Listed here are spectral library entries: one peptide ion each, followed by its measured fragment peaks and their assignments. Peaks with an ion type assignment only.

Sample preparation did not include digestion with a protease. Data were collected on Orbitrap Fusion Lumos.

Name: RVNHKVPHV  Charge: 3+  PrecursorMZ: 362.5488
- m/z = 110.071 abundance = 100 annotation = Imm-H
- m/z = 118.086 abundance = 8 annotation = y1
- m/z = 207.124 abundance = 18 annotation = internal-PH-CO
- m/z = 235.118 abundance = 46 annotation = internal-PH
- m/z = 255.144 abundance = 43 annotation = y2
- m/z = 256.175 abundance = 7 annotation = b2
- m/z = 342.223 abundance = 16 annotation = a3
- m/z = 352.197 abundance = 45 annotation = y3
- m/z = 370.218 abundance = 61 annotation = b3
- m/z = 479.282 abundance = 53 annotation = a4
- m/z = 490.250 abundance = 15 annotation = b4-NH3
- m/z = 507.277 abundance = 55 annotation = b4
- m/z = 618.347 abundance = 27 annotation = b5-NH3
- m/z = 635.371 abundance = 41 annotation = b5
- m/z = 706.444 abundance = 10 annotation = a6
- m/z = 716.425 abundance = 16 annotation = y6
- m/z = 734.440 abundance = 31 annotation = b6
Confidence in the match: 0.99

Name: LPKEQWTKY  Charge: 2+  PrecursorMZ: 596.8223
- m/z = 136.075 abundance = 4 annotation = Imm-Y
- m/z = 182.081 abundance = 3 annotation = y1
- m/z = 183.149 abundance = 5 annotation = a2
- m/z = 211.143 abundance = 4 annotation = b2
- m/z = 226.154 abundance = 6 annotation = internal-PK
- m/z = 230.149 abundance = 3 annotation = internal-TK
- m/z = 310.175 abundance = 7 annotation = y2
- m/z = 339.238 abundance = 1 annotation = b3
- m/z = 411.223 abundance = 3 annotation = y3
- m/z = 468.278 abundance = 2 annotation = b4
- m/z = 669.333 abundance = 4 annotation = internal-PKEQW
- m/z = 725.361 abundance = 4 annotation = y5
- m/z = 754.418 abundance = 2 annotation = a6
- m/z = 770.379 abundance = 10 annotation = internal-PKEQWT
- m/z = 782.417 abundance = 4 annotation = b6
- m/z = 836.392 abundance = 2 annotation = y6-H2O
- m/z = 854.400 abundance = 8 annotation = y6
- m/z = 865.453 abundance = 4 annotation = b7-H2O
- m/z = 883.464 abundance = 15 annotation = b7
- m/z = 982.496 abundance = 30 annotation = y7
- m/z = 1011.558 abundance = 10 annotation = b8
- m/z = 1061.531 abundance = 9 annotation = y8-H2O
- m/z = 1079.547 abundance = 100 annotation = y8
- m/z = 1192.631 abundance = 64 annotation = parent
Confidence in the match: 0.99

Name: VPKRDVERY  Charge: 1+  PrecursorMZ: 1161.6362
- m/z = 226.153 abundance = 1 annotation = internal-PK
- m/z = 338.179 abundance = 2 annotation = y2
- m/z = 481.321 abundance = 3 annotation = b4
- m/z = 566.292 abundance = 10 annotation = y4
- m/z = 579.322 abundance = 2 annotation = b5-NH3
- m/z = 596.350 abundance = 8 annotation = b5
- m/z = 664.289 abundance = 4 annotation = y5-NH3
- m/z = 667.420 abundance = 2 annotation = a6
- m/z = 681.318 abundance = 7 annotation = y5
- m/z = 695.417 abundance = 1 annotation = b6
- m/z = 796.464 abundance = 3 annotation = a7
- m/z = 806.449 abundance = 1 annotation = b7-H2O
- m/z = 824.460 abundance = 15 annotation = b7
- m/z = 837.418 abundance = 2 annotation = y6
- m/z = 962.551 abundance = 5 annotation = b8-H2O
- m/z = 963.535 abundance = 8 annotation = b8-NH3
- m/z = 965.511 abundance = 2 annotation = y7
- m/z = 980.559 abundance = 66 annotation = b8
- m/z = 1143.622 abundance = 30 annotation = parent-H2O
- m/z = 1144.607 abundance = 100 annotation = parent-NH3
Confidence in the match: 0.99

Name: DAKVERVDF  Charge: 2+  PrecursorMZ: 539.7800
- m/z = 159.076 abundance = 6 annotation = a2
- m/z = 166.086 abundance = 2 annotation = y1
- m/z = 187.071 abundance = 2 annotation = b2
- m/z = 200.139 abundance = 8 annotation = internal-AK
- m/z = 297.155 abundance = 3 annotation = b3-H2O
- m/z = 315.165 abundance = 3 annotation = b3
- m/z = 414.234 abundance = 6 annotation = b4
- m/z = 500.243 abundance = 2 annotation = internal-ERVD
- m/z = 530.773 abundance = 2 annotation = parent-H2O^2
- m/z = 536.282 abundance = 5 annotation = y4
- m/z = 665.325 abundance = 35 annotation = y5
- m/z = 699.380 abundance = 4 annotation = b6
- m/z = 764.393 abundance = 81 annotation = y6
- m/z = 770.449 abundance = 3 annotation = a7
- m/z = 798.446 abundance = 8 annotation = b7
- m/z = 875.463 abundance = 11 annotation = y7-NH3
- m/z = 892.488 abundance = 57 annotation = y7
- m/z = 896.448 abundance = 3 annotation = b8-NH3
- m/z = 913.473 abundance = 21 annotation = b8
- m/z = 963.528 abundance = 31 annotation = y8
- m/z = 1078.549 abundance = 100 annotation = parent
Confidence in the match: 0.99

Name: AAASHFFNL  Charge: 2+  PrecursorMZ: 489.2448
- m/z = 115.086 abundance = 100 annotation = a2
- m/z = 120.081 abundance = 53 annotation = Imm-F
- m/z = 132.102 abundance = 51 annotation = y1
- m/z = 143.081 abundance = 75 annotation = b2
- m/z = 229.118 abundance = 23 annotation = y2-NH3
- m/z = 246.144 abundance = 23 annotation = y2
- m/z = 296.134 abundance = 47 annotation = internal-ASH
- m/z = 410.214 abundance = 23 annotation = a5
- m/z = 438.208 abundance = 51 annotation = b5
- m/z = 443.202 abundance = 54 annotation = internal-ASHF
- m/z = 557.282 abundance = 38 annotation = a6
- m/z = 585.276 abundance = 100 annotation = b6
- m/z = 704.354 abundance = 34 annotation = a7
- m/z = 732.346 abundance = 90 annotation = b7
- m/z = 818.388 abundance = 44 annotation = y7-NH3
- m/z = 829.359 abundance = 21 annotation = b8-NH3
- m/z = 835.407 abundance = 65 annotation = y7
- m/z = 846.386 abundance = 52 annotation = b8
- m/z = 906.444 abundance = 23 annotation = y8
Confidence in the match: 0.99